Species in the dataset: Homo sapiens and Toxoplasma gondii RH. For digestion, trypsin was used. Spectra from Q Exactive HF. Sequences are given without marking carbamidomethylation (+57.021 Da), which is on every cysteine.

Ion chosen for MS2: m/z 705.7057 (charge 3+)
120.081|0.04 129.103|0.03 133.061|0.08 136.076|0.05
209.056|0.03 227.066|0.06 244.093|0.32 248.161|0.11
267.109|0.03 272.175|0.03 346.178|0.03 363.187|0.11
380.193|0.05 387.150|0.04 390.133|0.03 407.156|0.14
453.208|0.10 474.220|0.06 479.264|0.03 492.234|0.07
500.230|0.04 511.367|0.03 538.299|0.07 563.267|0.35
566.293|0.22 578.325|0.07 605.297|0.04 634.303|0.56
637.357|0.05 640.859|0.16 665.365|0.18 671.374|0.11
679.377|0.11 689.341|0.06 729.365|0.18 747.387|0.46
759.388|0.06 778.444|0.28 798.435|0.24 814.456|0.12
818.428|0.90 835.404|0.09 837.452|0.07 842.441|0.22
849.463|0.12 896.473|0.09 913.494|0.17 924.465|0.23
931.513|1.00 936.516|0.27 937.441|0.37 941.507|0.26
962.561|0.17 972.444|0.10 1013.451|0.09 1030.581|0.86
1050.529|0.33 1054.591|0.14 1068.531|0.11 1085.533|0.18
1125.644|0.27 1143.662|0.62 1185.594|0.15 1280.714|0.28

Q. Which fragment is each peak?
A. [(248.16, "y2+ +TK"), (363.19, "y3+ +D"), (492.23, "y4+ +E"), (563.27, "y5+ +A"), (634.30, "y6+ +A"), (747.39, "y7+ +L"), (818.43, "y8+ +A"), (931.51, "y9+ +L"), (1030.58, "y10+ +V"), (1143.66, "y11+ +L"), (1280.71, "y12+ +H"), (640.86, "y12++"), (798.44, "y15++ +SVE"), (936.52, "y17++ +YL"), (244.09, "b2+ +DQ"), (407.16, "b3+ +Y"), (972.44, "b8+"), (1085.53, "b9+ +L"), (129.10, "y1-H2O+"), (474.22, "y4-H2O+"), (913.49, "y9-H2O+"), (1125.64, "y11-H2O+"), (227.07, "b2-NH3+"), (390.13, "b3-NH3+"), (267.11, "int EH"), (380.19, "int EHL"), (387.15, "int AAED"), (453.21, "int SVEH"), (479.26, "int VEHL"), (136.08, "Imm-Y")]

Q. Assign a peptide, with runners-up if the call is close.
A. DQYLSVEHLVLALAAEDTK (99%)

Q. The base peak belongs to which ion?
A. The ion at m/z 931.513 is y9+, corresponding to the last 9 residues (LALAAEDTK), charge 1+.